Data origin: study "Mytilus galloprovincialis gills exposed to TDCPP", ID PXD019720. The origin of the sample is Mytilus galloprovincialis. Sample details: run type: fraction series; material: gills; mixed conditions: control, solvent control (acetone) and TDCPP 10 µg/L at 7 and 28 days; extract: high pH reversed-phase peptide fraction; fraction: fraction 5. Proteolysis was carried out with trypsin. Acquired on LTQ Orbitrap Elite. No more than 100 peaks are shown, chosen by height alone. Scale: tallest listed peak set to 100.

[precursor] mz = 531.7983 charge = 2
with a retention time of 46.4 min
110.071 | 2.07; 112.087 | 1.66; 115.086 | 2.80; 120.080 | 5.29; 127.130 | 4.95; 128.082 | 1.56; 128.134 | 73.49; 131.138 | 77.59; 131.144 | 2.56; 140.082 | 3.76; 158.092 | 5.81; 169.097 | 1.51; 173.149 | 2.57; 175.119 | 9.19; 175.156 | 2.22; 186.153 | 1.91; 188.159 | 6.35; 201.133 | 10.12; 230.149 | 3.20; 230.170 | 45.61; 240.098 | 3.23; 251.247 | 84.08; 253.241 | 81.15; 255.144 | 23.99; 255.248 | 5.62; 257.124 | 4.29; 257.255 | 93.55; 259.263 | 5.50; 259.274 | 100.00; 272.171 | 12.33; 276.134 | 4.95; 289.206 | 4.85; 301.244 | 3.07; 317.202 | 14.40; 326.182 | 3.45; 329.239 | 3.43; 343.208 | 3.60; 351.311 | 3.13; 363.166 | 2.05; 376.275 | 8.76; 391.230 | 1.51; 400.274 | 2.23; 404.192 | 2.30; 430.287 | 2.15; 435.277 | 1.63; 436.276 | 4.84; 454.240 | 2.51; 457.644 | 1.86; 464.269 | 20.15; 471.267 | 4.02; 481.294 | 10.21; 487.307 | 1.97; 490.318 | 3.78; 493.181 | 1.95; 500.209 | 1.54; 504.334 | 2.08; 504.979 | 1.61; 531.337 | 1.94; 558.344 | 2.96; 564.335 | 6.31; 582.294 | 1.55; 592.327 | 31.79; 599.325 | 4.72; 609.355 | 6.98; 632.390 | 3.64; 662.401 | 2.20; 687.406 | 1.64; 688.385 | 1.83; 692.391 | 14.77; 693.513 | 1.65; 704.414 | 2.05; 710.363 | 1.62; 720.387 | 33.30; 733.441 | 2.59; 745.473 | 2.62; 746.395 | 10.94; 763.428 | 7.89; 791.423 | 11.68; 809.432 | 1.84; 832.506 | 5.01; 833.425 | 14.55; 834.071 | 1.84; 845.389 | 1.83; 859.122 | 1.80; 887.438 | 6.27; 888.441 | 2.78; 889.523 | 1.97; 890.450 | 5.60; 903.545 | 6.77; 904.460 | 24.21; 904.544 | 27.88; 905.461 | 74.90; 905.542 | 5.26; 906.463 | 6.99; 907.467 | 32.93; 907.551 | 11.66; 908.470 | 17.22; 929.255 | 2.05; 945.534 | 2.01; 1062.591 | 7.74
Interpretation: (tmt)-SFQQAPR, 0.99
Mods: a TMT 6/10/11-plex tag on the N-terminus
Molecular formula: C44[13C]4H76N13[15N]O13
Calculated mass: 1061.5821 Da
Precursor error: -0.0 ppm
Intensity explained: 37%
Bond coverage: 6 of 6
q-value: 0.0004
Protein match: RNA-binding protein Musashi (MGAL_10B043474, A0A8B6D2S3)
Observed mass: 1061.582 Da
Order not shown by the fragments: none
Peak identities:
ion	m/z
imm R-NH3	112.087
imm F	120.080
reporter	127.130
reporter	128.134
reporter	131.138
reporter	131.144
y_1-NH3	158.092
y_1	175.119
whole tag	230.170
y_2-NH3	255.144
y_2	272.171
a_1	289.206
b_1	317.202
y_3-NH3	326.182
y_3	343.208
int FQQ	404.192
a_2	436.276
y_4-NH3	454.240
b_2	464.269
y_4	471.267
a_3	564.335
y_5-NH3	582.294
b_3	592.327
y_5	599.325
a_4	692.391
b_4	720.387
y_6	746.395
a_5	763.428
b_5	791.423
p	1062.591